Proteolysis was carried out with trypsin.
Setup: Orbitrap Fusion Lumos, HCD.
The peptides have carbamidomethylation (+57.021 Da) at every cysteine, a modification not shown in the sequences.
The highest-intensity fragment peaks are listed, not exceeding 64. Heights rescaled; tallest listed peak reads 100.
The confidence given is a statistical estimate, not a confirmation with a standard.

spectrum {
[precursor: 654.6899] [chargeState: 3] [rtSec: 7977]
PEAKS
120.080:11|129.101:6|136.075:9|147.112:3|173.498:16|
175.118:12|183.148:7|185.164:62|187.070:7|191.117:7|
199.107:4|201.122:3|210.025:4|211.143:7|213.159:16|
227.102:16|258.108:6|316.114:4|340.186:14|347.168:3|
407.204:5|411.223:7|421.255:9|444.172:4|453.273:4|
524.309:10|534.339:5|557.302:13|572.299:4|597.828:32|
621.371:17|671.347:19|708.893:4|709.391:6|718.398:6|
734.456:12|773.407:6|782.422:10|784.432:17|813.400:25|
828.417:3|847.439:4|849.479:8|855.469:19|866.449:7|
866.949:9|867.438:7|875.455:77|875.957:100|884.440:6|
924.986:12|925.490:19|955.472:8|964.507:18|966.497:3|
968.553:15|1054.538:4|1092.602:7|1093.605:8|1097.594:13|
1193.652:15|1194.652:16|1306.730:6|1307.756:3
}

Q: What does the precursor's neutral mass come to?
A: Neutral mass: 1961.048 Da; formula: (m/z − 1.00728) × 3.

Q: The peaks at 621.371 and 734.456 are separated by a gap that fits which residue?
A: Difference 113.085, in line with leucine or isoleucine (L/I) (residue mass 113.084).

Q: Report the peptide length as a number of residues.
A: It contains 17 residues.

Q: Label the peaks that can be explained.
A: 175.118 y1 +R, 421.255 y3 +FV, 534.339 y4 +I, 621.371 y5 +S, 734.456 y6 +I, 849.479 y7 +D, 964.507 y8 +D, 1092.602 y9 +K, 1193.652 y10 +T, 1306.730 y11 +L, 782.422 y13 2+ +EQ, 875.455 y15 2+ +GE, 924.986 y16 2+ +V, 213.159 b2 +LV, 671.347 b12 2+, 708.893 y12-H2O 2+, 709.391 y12-NH3 2+, 773.407 y13-H2O 2+, 866.449 y15-H2O 2+, 866.949 y15-NH3 2+, 185.164 a2, 187.070 int. GE, 201.122 int. IS, 258.108 int. EQ, 316.114 int. GEE, 444.172 int. GEEQ, 120.080 Imm-F, 875.957 y15 2+ isotope, 925.490 y16 2+ isotope, 1093.605 y9 isotope, 1194.652 y10 isotope

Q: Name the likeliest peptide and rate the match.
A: LVGEEQLTKDDISIFVR - confident
Looks chimeric with: AFQSVFEVVAAPGSPYHR, charge 3, m/z 654.67; its peaks: 347.168 b3, 813.400 y7, 884.440 y8, 955.472 y9, 1054.538 y10